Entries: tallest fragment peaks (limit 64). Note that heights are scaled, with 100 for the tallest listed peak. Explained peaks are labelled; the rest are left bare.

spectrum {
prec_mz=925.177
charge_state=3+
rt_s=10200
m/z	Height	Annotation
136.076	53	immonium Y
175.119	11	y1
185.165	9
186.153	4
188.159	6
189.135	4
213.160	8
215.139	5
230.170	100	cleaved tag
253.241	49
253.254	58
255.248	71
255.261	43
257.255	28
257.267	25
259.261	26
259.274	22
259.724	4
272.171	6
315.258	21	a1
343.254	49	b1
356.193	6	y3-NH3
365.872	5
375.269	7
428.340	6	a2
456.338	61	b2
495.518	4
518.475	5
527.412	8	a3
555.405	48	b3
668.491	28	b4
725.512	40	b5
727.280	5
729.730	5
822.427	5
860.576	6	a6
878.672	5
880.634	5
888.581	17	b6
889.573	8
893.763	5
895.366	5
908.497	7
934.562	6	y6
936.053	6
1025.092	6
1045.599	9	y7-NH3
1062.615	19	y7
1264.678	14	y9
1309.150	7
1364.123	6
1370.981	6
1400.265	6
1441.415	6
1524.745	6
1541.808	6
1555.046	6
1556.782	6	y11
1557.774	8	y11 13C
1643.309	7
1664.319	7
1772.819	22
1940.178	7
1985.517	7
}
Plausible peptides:
1. (tmt)-LLVIGYITDYESDQGFK(tmt)PTR (prob. 99%)
Molecular formula: C122[13C]8H203N27[15N]2O37
Matched intensity: 48%
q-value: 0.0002
Organism: Mytilus galloprovincialis
Measured neutral mass: 2772.509 Da

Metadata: The sample derives from Mytilus galloprovincialis. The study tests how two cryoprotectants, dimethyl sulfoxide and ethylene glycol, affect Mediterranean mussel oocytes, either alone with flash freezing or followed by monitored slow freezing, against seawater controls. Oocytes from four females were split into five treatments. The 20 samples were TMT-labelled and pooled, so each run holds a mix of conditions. The proteins had been digested by trypsin. Source instrument: LTQ Orbitrap Elite.